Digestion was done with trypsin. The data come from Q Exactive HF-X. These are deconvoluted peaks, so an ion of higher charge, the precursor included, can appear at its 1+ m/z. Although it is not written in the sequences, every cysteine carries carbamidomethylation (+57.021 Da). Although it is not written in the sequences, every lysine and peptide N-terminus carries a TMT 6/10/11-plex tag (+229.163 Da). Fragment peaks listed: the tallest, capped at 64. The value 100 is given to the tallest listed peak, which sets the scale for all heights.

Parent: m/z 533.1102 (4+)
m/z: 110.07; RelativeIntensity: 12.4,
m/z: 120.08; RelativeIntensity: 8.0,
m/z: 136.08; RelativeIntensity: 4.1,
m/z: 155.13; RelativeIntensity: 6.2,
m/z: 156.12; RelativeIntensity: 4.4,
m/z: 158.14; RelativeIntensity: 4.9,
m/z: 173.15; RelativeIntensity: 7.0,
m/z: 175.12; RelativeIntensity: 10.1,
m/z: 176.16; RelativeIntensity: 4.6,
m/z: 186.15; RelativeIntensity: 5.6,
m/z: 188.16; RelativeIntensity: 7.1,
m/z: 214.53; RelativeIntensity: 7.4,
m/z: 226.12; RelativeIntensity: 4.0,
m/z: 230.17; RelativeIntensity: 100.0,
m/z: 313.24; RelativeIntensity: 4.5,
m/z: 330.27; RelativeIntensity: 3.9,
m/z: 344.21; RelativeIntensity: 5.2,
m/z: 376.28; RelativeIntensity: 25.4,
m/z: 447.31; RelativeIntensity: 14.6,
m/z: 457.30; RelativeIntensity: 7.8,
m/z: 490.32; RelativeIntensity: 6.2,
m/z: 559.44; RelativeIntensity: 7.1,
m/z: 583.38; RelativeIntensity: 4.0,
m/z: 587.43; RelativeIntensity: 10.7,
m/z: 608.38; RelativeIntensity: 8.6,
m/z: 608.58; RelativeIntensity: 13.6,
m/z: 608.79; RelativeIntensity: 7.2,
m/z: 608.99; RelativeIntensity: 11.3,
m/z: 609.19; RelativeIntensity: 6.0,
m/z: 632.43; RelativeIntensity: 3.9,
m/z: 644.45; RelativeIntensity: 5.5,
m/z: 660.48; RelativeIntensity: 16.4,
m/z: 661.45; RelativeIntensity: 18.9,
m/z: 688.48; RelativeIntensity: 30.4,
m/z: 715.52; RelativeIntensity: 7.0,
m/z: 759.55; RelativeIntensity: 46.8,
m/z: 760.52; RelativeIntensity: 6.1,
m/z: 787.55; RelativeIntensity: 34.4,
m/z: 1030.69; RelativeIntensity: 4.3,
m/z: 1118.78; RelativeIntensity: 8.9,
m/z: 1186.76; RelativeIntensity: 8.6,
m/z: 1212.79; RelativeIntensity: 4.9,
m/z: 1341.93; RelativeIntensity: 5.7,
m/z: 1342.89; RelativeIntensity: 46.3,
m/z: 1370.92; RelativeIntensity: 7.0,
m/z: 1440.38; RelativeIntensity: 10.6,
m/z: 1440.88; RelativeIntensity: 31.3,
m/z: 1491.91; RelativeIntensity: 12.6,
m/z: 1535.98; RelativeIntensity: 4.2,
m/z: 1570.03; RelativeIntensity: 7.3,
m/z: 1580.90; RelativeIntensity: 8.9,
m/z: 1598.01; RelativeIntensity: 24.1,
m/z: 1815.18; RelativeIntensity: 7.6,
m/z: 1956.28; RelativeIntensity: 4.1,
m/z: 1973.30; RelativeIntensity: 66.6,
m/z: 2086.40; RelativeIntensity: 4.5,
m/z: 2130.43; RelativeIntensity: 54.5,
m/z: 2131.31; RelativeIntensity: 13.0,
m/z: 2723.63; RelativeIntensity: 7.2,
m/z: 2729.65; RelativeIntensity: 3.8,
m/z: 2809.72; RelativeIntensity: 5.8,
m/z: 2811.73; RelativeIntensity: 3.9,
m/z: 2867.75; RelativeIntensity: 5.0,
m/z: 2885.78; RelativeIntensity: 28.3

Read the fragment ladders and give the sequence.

For the precursor at m/z 533.1102 in charge state 4+, the neutral mass is 2128.412 Da.

Reading from the C-terminal end, the y series starts at water plus a proton (19.018):
y1 376.28: +357.26 = K(+229.16)
y2 447.31: +71.03 = A
y4 661.45: +214.14 = a gap that could be L/I + T
y5 760.52: +99.07 = V
y? 1342.89: +582.37 = a gap, not read here
MH+ - last y ion: 786.53 = a gap, not read here

b ladder, read from the N-terminal end, beginning with a proton (1.007):
b1 587.43: +586.42 = K(+229.16) with the terminal +229.16
b2 688.48: +101.05 = T
b3 787.55: +99.07 = V
b? 1570.03: +782.48 = a gap, not read here
MH+ - H2O - last b ion: 541.38 = a gap, not read here

Given the precursor mass, the b ion at 1570.03 and the y ion at 661.45 break bonds that are 101.05 apart: T
Given the precursor mass, the b ion at 1570.03 and the y ion at 447.31 break bonds that are 113.09 apart: L/I

So far the sequence reads KTV<gap 582.37>VTLAK, with masses in place of the unread parts. L stands for leucine or isoleucine, which have the same mass.

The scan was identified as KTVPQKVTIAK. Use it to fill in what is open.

The gap of 582.37 is PQK(tmt), calculated 582.369.
The whole peptide comes to 2128.412 Da, against 2128.412 measured.

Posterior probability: 0.99
Peak labels:
m/z 376.28: y1 +K
m/z 447.31: y2 +A
m/z 661.45: y4 +TI
m/z 760.52: y5 +V
m/z 1342.89: y8 +PQK
m/z 587.43: b1 +K
m/z 688.48: b2 +T
m/z 787.55: b3 +V
m/z 1570.03: b8
m/z 559.44: a1
m/z 660.48: a2
m/z 759.55: a3
m/z 583.38: internal PQK
m/z 230.17: intact tag